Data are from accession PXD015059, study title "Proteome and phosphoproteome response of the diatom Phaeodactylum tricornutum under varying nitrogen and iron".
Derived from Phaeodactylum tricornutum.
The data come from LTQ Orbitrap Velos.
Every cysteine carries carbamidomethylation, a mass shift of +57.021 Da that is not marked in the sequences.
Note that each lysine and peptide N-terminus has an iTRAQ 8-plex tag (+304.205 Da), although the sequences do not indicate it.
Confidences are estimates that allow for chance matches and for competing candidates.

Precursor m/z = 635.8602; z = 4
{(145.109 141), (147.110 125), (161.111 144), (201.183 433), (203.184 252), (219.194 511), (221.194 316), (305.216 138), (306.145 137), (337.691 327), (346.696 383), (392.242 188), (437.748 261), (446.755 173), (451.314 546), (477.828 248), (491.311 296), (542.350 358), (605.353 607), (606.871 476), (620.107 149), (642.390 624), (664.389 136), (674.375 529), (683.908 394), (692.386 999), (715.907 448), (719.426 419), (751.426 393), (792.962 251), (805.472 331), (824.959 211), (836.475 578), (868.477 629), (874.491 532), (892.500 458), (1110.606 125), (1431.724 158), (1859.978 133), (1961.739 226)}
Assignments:
* 692.39 = b4
* 868.48 = y10 2+
* 642.39 = y6 2+
* 605.35 = b3
* 836.48 = y10-CH4SO 2+
* 451.31 = y1
* 874.49 = b6-H2O
* 674.38 = b4-H2O
* 606.87 = y5 2+
* 892.50 = b6
* 715.91 = y7 2+
* 719.43 = y8-CH4SO 2+
* 683.91 = y7-CH4SO 2+
* 751.43 = y8 2+
* 542.35 = y4 2+
* 805.47 = b5
* 491.31 = b2
* 792.96 = y9-CH4SO 2+
* 477.83 = y3 2+
* 824.96 = y9 2+
* 392.24 = b1
* 305.22 = intact tag
* 306.15 = int. SFA
* 664.39 = a4
* 1110.61 = b8
Best hit: SVNSISFAM[+15.9949]AEEAKK, probability 0.99
Mods: oxidation on M9; Molecular formula: C90[13C]21H186N27[15N]3O34S; Calculated mass: 2539.4084 Da; Precursor error: +1.3 ppm; Share of listed intensity explained: 73%